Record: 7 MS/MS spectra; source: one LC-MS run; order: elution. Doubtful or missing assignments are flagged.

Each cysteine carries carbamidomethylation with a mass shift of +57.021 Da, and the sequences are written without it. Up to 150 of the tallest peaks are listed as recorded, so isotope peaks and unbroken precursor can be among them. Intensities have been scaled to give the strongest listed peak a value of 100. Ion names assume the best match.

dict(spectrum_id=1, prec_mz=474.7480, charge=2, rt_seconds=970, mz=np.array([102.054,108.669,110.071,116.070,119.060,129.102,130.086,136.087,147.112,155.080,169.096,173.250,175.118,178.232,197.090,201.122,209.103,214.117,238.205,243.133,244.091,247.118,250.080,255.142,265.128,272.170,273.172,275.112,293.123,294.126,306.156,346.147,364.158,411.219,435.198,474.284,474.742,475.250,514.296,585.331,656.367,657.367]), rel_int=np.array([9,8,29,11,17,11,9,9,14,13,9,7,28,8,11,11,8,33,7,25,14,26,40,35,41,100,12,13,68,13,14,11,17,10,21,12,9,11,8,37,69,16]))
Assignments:
102.054  E immonium
110.071  H immonium
175.118  y1
209.103  int. HA
243.133  int. LE
255.142  y2-17
265.128  a2
272.170  y2
273.172  y2 isotope
275.112  b2-18
293.123  b2
294.126  b2 isotope
346.147  b3-18
364.158  b3
411.219  int. ALEP
435.198  b4
474.742  prec^2+
514.296  y4
585.331  y5
656.367  y6
657.367  y6 isotope
Putative peptide: (+26.02)-EHAALEPR (confidence 0.85)
Protein match: Aconitate hydratase, mitochondrial (DASC09_030410, A0AAV5QMB7); Protein positions: 674-681

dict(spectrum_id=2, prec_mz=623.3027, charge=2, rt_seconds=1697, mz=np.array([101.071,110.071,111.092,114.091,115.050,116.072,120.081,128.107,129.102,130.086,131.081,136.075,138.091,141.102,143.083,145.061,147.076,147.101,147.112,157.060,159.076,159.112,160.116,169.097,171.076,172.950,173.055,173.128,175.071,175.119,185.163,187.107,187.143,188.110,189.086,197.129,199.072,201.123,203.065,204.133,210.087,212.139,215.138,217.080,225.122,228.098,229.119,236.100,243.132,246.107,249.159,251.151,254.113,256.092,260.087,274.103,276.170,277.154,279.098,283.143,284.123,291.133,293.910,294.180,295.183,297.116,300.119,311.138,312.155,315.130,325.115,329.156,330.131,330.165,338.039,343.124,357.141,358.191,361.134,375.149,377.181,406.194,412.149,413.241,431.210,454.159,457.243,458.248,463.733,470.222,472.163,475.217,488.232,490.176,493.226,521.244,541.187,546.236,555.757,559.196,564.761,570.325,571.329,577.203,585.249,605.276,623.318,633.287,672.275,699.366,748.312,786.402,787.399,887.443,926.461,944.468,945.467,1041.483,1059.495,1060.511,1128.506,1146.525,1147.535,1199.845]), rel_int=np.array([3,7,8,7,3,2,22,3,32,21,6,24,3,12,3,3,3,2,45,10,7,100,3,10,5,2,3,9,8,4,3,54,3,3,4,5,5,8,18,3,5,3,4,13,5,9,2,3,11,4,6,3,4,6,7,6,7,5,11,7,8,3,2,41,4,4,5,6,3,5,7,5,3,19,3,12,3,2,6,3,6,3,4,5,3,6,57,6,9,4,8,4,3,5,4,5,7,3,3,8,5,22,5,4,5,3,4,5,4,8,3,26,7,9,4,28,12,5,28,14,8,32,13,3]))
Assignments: none
Putative peptide: unknown

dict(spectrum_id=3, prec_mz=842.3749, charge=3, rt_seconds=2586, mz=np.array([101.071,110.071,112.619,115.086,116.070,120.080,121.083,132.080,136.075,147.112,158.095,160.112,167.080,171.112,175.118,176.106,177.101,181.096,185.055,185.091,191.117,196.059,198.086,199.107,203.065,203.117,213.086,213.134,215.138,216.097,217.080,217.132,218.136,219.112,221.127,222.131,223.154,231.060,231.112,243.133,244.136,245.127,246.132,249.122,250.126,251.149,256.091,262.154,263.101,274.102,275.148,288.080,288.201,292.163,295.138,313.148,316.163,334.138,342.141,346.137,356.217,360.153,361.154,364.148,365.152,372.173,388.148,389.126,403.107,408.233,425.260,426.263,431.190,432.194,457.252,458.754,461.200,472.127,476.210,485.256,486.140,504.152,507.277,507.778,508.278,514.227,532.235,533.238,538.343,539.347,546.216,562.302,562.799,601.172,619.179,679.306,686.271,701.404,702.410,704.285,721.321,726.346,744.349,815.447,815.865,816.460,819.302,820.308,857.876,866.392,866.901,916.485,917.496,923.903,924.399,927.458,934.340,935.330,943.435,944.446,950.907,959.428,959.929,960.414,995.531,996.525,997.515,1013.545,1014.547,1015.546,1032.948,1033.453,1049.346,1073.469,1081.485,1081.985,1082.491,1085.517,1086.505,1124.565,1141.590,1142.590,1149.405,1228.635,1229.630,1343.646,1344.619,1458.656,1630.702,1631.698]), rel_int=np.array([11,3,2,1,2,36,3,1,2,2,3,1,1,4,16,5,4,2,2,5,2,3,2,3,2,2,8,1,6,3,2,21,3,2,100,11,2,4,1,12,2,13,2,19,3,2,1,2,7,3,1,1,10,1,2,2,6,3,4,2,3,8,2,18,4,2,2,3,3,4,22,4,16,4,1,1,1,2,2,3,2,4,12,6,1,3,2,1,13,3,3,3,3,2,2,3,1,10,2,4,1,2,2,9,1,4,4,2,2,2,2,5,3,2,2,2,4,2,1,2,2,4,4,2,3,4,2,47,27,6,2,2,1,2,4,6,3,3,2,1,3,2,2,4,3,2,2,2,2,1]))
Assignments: none
Putative peptide: none found

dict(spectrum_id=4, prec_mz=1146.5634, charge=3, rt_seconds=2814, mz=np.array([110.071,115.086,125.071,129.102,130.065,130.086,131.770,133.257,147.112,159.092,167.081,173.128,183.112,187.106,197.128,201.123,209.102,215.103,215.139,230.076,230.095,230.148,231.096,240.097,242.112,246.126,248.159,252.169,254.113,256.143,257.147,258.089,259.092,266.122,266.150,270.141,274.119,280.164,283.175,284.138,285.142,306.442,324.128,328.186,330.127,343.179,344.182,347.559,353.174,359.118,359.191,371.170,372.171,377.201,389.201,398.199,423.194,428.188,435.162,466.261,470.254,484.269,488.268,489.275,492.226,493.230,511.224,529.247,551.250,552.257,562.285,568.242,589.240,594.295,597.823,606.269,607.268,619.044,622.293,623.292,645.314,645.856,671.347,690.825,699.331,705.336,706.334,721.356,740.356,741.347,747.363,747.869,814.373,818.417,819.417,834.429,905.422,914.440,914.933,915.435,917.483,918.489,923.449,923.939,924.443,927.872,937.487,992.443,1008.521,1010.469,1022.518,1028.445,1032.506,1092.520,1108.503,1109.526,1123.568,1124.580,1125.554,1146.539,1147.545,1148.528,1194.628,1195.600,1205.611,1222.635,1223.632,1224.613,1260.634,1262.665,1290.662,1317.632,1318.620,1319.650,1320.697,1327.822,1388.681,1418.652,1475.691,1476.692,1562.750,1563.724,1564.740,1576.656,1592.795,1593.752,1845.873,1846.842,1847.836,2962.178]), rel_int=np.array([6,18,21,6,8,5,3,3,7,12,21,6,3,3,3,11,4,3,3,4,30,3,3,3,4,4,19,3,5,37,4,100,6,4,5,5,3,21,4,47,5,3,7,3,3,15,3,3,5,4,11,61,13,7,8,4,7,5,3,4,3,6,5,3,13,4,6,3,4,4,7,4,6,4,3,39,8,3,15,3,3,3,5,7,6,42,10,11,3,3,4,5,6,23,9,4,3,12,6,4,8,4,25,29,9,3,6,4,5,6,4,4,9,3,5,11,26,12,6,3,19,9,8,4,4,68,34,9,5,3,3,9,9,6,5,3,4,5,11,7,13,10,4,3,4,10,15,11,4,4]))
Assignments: none
Putative peptide: not identified

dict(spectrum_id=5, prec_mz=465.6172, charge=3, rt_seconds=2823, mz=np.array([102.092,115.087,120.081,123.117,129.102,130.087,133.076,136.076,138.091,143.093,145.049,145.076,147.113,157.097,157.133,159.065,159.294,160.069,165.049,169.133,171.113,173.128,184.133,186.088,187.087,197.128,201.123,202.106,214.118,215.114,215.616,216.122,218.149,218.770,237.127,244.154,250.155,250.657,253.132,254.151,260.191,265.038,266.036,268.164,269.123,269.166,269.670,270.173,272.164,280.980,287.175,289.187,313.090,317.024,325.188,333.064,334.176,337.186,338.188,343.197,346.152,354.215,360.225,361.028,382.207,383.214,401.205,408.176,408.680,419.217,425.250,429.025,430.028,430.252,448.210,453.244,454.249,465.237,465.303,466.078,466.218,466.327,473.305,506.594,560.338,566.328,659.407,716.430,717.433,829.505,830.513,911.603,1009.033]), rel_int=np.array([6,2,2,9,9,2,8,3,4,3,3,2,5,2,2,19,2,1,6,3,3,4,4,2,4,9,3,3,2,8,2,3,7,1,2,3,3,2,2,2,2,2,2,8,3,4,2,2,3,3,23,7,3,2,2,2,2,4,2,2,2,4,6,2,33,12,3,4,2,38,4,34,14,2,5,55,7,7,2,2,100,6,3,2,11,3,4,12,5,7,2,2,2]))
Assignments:
129.102  y1-18
130.087  y1-17
147.113  y1
157.097  int. GV
169.133  a2
171.113  int. LG
186.088  int. AN
197.128  b2
201.123  y2-17
214.118  int. AAA
218.149  y2
250.155  b3-18
268.164  b3
272.164  y3-17
289.187  y3
343.197  y4-17
354.215  a4
360.225  y4
382.207  b4
383.214  b4 isotope
425.250  a5
453.244  b5
454.249  b5 isotope
473.305  y5
560.338  y6
566.328  b6
659.407  y7
716.430  y8
717.433  y8 isotope
829.505  y9
830.513  y9 isotope
Putative peptide: (+26.02)-LGANAILGVSLAAAK (confidence 0.90)
Protein match: phosphopyruvate hydratase (DASC09_020680, A0AAV5QIS0); Protein positions: 106-120

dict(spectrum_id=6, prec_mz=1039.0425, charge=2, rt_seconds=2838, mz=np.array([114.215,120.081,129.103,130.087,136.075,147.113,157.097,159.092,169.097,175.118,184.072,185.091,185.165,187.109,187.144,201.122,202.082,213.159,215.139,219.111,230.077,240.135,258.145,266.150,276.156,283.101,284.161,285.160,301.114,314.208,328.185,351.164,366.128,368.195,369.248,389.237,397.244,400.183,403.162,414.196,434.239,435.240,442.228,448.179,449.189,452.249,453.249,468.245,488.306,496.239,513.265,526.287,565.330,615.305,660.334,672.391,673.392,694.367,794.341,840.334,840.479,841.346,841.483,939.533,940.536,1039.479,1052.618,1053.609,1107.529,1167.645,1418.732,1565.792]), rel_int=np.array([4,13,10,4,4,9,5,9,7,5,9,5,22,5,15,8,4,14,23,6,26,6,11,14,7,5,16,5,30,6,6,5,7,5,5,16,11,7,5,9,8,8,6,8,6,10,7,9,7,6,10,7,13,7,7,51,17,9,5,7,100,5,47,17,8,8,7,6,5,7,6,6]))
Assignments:
120.081  F immonium
129.103  y1-18
130.087  y1-17
136.075  Y immonium
147.113  y1
157.097  int. PS-28
169.097  int. PA
185.091  int. PS
185.165  a2
187.109  int. SV
202.082  int. N(+0.98)N-28
213.159  b2
219.111  int. AF
230.077  int. N(+0.98)N
258.145  y2-18
266.150  int. PAP
276.156  y2
284.161  int. PSV
301.114  int. N(+0.98)NA
328.185  b3
366.128  int. SYD
389.237  y3
397.244  int. PSVI
414.196  int. LN(+0.98)NA
442.228  b4
448.179  int. N(+0.98)NAF
452.249  int. PAPSV
488.306  y4
496.239  b5-17
513.265  b5
526.287  int. PSVIE
565.330  int. PAPSVI
660.334  b6
672.391  y6
673.392  y6 isotope
840.479  y8
841.483  y8 isotope
1167.645  y11
Putative peptide: VLN(+0.98)NAFSYDLVPAPSVIEK (confidence 0.95)
Protein match: Cytochrome c oxidase subunit 6, mitochondrial (DASC09_018970, A0AAV5QIE4); Protein positions: 65-83

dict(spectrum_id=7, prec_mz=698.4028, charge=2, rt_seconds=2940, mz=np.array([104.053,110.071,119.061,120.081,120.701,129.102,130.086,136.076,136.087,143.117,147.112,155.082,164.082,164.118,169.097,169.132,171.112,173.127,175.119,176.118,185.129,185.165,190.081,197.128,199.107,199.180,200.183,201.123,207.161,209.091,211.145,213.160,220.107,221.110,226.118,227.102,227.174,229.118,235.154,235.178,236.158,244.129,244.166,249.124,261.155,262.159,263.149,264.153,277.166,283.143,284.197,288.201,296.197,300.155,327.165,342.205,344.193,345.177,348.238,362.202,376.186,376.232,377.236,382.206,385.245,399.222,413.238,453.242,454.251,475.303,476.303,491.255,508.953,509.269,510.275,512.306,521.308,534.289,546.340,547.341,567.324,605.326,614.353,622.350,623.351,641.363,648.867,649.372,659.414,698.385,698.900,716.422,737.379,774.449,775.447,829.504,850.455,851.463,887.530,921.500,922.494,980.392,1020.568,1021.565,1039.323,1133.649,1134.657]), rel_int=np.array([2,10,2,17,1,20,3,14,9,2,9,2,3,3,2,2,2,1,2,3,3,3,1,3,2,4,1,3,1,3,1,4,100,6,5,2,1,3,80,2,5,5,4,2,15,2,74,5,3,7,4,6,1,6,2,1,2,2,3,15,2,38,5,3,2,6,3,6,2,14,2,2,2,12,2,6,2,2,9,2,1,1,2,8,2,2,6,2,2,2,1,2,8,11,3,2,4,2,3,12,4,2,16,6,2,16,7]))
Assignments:
110.071  H immonium
120.081  F immonium
129.102  y1-18
130.086  y1-17
143.117  int. VA-28
147.112  y1
171.112  int. VA
185.129  int. AI
185.165  int. LV-28
201.123  int. ID-28
213.160  int. LV
229.118  int. ID
235.154  a2
236.158  a2 isotope
244.129  y2-17
249.124  int. FT
261.155  y2
262.159  y2 isotope
263.149  b2
264.153  b2 isotope
284.197  int. LVA
300.155  int. AID
344.193  y3-18
345.177  y3-17
348.238  a3
362.202  y3
376.186  int. DIF
376.232  b3
377.236  b3 isotope
399.222  int. VAID
413.238  int. AIDI
475.303  b4
476.303  b4 isotope
491.255  y4-18
509.269  y4
510.275  y4 isotope
546.340  b5
547.341  b5 isotope
567.324  y10^2+
605.326  y5-17
622.350  y5
623.351  y5 isotope
659.414  b6
737.379  y6
774.449  b7
775.447  b7 isotope
850.455  y7
851.463  y7 isotope
887.530  b8
921.500  y8
1020.568  y9
1021.565  y9 isotope
1133.649  y10
1134.657  y10 isotope
Putative peptide: (+26.02)-VHLVAIDIFTNK (confidence 0.80)

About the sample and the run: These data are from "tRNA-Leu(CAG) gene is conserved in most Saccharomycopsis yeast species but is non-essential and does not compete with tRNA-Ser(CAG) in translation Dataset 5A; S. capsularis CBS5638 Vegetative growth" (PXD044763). Species sampled: Saccharomycopsis capsularis. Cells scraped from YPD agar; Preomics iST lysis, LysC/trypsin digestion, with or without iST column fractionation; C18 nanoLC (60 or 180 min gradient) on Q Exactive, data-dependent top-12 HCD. Recorded for this sample: strain: CBS5638; material: cells; time: 3 days (vegetative growth); medium: YPD agar. The protease here was trypsin. The spectra come from Q Exactive, and fragmentation was by HCD.